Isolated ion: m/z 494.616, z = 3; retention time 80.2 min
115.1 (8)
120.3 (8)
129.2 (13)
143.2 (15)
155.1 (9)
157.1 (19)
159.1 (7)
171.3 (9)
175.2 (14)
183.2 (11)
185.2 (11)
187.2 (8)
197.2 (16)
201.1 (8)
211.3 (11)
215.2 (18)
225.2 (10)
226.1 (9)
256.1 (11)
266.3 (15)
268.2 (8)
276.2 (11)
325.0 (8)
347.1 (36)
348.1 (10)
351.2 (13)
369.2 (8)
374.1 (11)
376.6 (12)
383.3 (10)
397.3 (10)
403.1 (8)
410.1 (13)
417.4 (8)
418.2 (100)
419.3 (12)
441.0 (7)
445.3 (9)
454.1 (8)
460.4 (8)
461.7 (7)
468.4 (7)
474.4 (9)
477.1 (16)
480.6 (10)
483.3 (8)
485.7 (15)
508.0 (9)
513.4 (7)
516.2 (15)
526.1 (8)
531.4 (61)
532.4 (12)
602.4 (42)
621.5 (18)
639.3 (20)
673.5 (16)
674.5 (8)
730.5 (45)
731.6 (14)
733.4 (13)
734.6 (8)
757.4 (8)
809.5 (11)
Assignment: EIEGPLIGAALAATR, probability 99%
Calculated mass: 1480.8249 Da; Backbone bonds with an ion: 10 of 14; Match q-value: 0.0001; From protein: DNA-binding transcriptional regulator NtrC (glnG, A0A1S1P8H2); Residues: 443-457; Taxon: Methylorubrum extorquens
Matched peaks:
ion	m/z
y1	175.2
y2	276.2
y3	347.1
y4	418.2
y5	531.4
y5(2+)	266.3
y6	602.4
y7	673.5
y8	730.5
b5	526.1
b6	639.3
b8	809.5
b9(2+)	441.0
y1-H2O	157.1
y5-H2O	513.4
b2-H2O	225.2
a2	215.2
y4 M+1	419.3
y5 M+1	532.4
y7 M+1	674.5
y8 M+1	731.6

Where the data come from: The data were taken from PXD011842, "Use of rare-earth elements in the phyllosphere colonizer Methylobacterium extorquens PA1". Derived from Methylorubrum extorquens PA1. Experimental condition: strain: PA1; material: bacterial cells; setting: in planta (Arabidopsis thaliana phyllosphere). Digestion of the proteins employed trypsin. Instrument = Orbitrap Fusion; fragmentation = HCD. Fragment masses are of low resolution, good to about 0.5 m/z.